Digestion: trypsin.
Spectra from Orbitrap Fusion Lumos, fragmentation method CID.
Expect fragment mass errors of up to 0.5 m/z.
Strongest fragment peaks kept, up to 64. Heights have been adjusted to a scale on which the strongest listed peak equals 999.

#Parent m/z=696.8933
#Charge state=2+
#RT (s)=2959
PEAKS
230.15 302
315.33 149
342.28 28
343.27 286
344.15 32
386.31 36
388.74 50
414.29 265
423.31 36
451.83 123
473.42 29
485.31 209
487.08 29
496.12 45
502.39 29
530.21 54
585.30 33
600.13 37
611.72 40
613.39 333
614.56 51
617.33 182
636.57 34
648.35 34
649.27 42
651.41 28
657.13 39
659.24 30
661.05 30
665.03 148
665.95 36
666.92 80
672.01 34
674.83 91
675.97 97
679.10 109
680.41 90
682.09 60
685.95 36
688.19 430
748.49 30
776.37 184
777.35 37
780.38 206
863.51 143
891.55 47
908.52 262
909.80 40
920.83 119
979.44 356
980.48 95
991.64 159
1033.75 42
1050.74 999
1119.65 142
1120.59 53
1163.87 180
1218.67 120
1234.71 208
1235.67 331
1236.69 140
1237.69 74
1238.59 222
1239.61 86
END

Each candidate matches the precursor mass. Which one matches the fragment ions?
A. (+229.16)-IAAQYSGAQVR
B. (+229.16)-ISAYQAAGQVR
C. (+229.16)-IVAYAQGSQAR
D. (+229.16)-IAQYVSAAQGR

A.

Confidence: secure, 99%
Peak assignments: 1050.74 (y10); 688.19 (prec-18^2); 979.44 (y9); 613.39 (b4); 343.27 (b1); 414.29 (b2); 908.52 (y8); 485.31 (b3); 780.38 (y7); 776.37 (b5); 617.33 (y6); 991.64 (b8); 315.33 (a1); 863.51 (b6); 1119.65 (b9); 1218.67 (b10); 980.48 (y9 13C); 530.21 (y5); 1120.59 (b9 13C); 614.56 (b4 13C); 777.35 (b5 13C); 386.31 (a2); 585.30 (a4); 748.49 (a5); 473.42 (y4)